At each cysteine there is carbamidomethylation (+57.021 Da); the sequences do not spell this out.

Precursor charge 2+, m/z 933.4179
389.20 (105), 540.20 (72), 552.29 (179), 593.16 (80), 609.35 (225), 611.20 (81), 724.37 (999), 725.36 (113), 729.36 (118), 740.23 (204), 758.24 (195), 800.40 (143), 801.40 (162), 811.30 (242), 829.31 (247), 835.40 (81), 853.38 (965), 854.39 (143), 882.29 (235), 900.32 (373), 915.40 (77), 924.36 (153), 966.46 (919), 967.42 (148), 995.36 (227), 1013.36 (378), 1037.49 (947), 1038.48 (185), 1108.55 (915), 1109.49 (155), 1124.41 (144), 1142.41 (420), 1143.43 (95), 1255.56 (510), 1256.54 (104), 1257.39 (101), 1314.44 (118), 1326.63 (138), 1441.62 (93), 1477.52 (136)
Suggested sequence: YTCDAFAALEN[Deamidated]GYTLR, probability 90%
Mods: deamidation on N11
Elemental formula: C82H120N20O28S
Calculated monoisotopic mass: 1864.8302 Da
Error: -4.8 ppm
Share of listed intensity explained: 96%
Cleavages seen: 11 of 15
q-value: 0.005
Ions assigned: 724.37 (y6), 853.38 (y7), 1037.49 (y9), 966.46 (y8), 1108.55 (y10), 1255.56 (y11), 1142.41 (b10), 1013.36 (b9), 900.32 (b8), 829.31 (b7), 811.30 (b7-18), 882.29 (b8-18), 995.36 (b9-18), 609.35 (y5), 740.23 (b6-18), 758.24 (b6), 1038.48 (y9 M+1), 552.29 (y4), 801.40 (y14^2 or a7), 1109.49 (y10 M+1), 924.36 (precursor-18^2), 967.42 (y8 M+1), 1124.41 (b10-18), 854.39 (y7 M+1), 1326.63 (y12), 1477.52 (b13), 1314.44 (b12), 725.36 (y6 M+1), 389.20 (y3), 1256.54 (y11 M+1), 1143.43 (b10 M+1), 1441.62 (y13), 611.20 (b5), 835.40 (y7-18), 593.16 (b5-18), 540.20 (b4)

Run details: Sample details: run type: standard; material: synthetic tryptic peptide pool. Recorded with CID fragmentation (instrument: Orbitrap Fusion ETD). Low-resolution MS/MS; allow 0.5 m/z on fragment masses. Origin: chemical peptide synthesis.